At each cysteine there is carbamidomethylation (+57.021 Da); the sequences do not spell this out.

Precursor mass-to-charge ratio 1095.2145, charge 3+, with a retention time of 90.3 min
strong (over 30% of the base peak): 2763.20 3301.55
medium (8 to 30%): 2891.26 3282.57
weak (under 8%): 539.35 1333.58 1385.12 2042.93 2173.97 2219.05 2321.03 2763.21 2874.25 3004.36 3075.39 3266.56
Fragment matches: b19 (2219.05)
First choice: M(+15.99)QAQFKPLADDLQAQM(+15.99)EQLFQTVVDQTK
Certainty: 60%
Competing matches: none

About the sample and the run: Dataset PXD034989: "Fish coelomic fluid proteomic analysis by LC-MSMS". Digestion protease: trypsin. Data were collected on timsTOF Pro.